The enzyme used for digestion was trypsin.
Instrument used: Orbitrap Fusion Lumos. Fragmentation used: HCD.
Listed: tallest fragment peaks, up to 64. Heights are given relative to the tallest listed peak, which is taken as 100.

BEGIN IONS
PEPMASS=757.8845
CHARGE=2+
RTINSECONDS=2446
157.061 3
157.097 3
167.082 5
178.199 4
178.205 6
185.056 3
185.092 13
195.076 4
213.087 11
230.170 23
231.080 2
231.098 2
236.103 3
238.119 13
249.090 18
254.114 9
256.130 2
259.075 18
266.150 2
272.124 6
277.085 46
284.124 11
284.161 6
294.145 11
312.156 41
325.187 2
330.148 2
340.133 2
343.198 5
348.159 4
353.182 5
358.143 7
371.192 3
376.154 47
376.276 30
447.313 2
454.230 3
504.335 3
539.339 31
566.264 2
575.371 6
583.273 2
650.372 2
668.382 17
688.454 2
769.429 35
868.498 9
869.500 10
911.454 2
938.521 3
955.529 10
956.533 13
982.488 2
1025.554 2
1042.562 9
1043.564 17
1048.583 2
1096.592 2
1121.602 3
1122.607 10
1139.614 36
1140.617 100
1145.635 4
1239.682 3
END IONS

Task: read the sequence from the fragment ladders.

Precursor record: m/z 757.8845 | charge 2+ | neutral mass 1513.754 Da.

Series: y; read from: C-terminus; start: water plus a proton (19.018):
y1 376.276: +357.258 = K(+229.16)
y2 539.339: +163.063 = Y
y3 668.382: +129.043 = E
y4 769.429: +101.047 = T
y5 868.498: +99.069 = V
y6 955.529: +87.031 = S
y7 1042.562: +87.033 = S
y8 1139.614: +97.052 = P
Delta (MH+ - last y): 375.15 = an unread stretch

The b ions, taken from the N-terminus, build up from a proton (1.007):
b2 277.085: +276.078 = maybe E + M(+15.99); order not shown
b3 376.154: +99.069 = V

Combined: [276.078]VPSSVTEYK[TMT6plex]. These steps give only the mass of each gap.

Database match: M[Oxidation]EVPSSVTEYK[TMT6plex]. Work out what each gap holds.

276.078 = M[Oxidation]E (calculated 276.078)
Total: 1513.754 Da calculated, 1513.754 Da from the precursor.

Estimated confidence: 99%
Interpreted peaks: 157.097 = int(PS-CO); 167.082 = int(PS-H2O); 185.092 = int(PS); 213.087 = b2-CH4SO; 230.170 = whole tag; 231.098 = int(TE); 249.090 = a2; 254.114 = int(PSS-H2O); 259.075 = b2-H2O; 266.150 = int(VPS-H2O); 272.124 = int(PSS); 277.085 = b2; 284.161 = int(VPS); 312.156 = b3-CH4SO; 348.159 = a3; 358.143 = b3-H2O; 371.192 = int(VPSS); 376.154 = b3; 376.276 = y1; 539.339 = y2; 583.273 = b6-CH4SO; 650.372 = y3-H2O; 668.382 = y3; 769.429 = y4; 868.498 = y5; 955.529 = y6; 1042.562 = y7; 1121.602 = y8-H2O; 1139.614 = y8